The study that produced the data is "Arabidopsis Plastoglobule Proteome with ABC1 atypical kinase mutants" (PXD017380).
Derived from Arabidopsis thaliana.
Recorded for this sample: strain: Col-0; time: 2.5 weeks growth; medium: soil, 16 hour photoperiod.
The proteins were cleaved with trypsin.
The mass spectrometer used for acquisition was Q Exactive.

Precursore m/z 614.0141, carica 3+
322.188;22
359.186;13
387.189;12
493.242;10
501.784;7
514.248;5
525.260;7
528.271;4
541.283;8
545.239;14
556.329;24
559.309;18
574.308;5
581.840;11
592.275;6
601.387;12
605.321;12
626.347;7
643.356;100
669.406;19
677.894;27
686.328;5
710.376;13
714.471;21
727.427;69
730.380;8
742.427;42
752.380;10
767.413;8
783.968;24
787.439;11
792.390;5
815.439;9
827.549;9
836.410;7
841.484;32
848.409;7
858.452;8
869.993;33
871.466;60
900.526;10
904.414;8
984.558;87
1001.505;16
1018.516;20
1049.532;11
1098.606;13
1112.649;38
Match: TGDIVEIKLEVPENKR
Est. probability: 99%
PTMs: none; Monoisotopic mass: 1839.0102 Da; Explained intensity: 59%; Neutral mass: 1839.020 Da
Annotated peaks: b4 = 387.19 | y5 = 643.36 | y11(2+) = 677.89 | b7-H2O = 710.38 | y12(2+) = 727.43 | y6 = 742.43 | y13(2+) = 783.97 | y14(2+) = 841.48 | y15(2+) = 869.99 | y7 = 871.47 | y8 = 984.56 | b10 = 1098.61 | y9 = 1112.65